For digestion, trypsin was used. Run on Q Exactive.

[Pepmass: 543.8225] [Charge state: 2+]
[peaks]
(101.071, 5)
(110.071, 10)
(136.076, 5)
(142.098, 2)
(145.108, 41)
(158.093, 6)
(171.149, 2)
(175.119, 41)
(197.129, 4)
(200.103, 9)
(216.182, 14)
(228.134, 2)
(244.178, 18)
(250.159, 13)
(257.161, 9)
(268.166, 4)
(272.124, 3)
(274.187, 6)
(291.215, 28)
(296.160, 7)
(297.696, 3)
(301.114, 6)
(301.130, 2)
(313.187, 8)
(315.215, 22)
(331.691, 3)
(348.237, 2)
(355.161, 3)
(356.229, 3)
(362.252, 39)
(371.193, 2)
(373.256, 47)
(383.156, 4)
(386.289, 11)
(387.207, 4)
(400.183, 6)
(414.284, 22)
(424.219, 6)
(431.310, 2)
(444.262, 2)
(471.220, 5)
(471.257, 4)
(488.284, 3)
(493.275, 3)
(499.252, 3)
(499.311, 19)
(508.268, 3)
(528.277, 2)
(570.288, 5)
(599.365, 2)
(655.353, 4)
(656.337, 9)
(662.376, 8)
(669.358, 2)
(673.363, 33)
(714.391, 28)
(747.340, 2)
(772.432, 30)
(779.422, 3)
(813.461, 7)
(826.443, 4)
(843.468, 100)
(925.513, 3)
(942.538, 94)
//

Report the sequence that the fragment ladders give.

A precursor at m/z 543.8225 with charge 2+ means a neutral mass of 1085.630 Da.

y ladder from the C-terminus, baseline water + proton = 19.018:
y1 175.119: +156.101 = R
y2 274.187: +99.068 = V
y3 373.256: +99.069 = V
y4 488.284: +115.028 = D
y6 673.363: +185.079 = a mass that would fit A + N, or G + Q
y7 772.432: +99.069 = V
y8 843.468: +71.036 = A
The whole peptide (MH+) lies 243.17 above the last y ion, matching V with the terminal +144.10

Starting from a proton (1.007), the b series reads from the N-terminus:
b1 244.178: +243.171 = V with the terminal +144.10
b2 315.215: +71.037 = A
b3 414.284: +99.069 = V
b5 599.365: +185.081 = a mass that would fit A + N, or G + Q
b6 714.391: +115.026 = D
b7 813.461: +99.070 = V
From the last b ion to the whole peptide (MH+ - H2O): 255.17 = a mass that would fit R + V

That gives [iTRAQ4plex]-VAV(185.081 Da)DVVR; these steps do not settle the rest.

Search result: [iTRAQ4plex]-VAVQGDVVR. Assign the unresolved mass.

185.081 Da is QG, whose residues add up to 185.080.
The peptide's calculated mass is 1085.631 Da.

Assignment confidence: 99%
Peak labels: imm(Q) 101.071, tag ion 145.108, y1-NH3 158.093, y1 175.119, a1 216.182, int VQ 228.134, b1 244.178, y2-NH3 257.161, int GDV 272.124, y2 274.187, int QGD 301.114, b2 315.215, y3-NH3 356.229, int GDVV 371.193, y3 373.256, a3 386.289, int VQGD 400.183, b3 414.284, y4-NH3 471.257, y4 488.284, y5-NH3 528.277, b5 599.365, y6-H2O 655.353, y6-NH3 656.337, y6 673.363, b6 714.391, y7 772.432, b7 813.461, y8-NH3 826.443, y8 843.468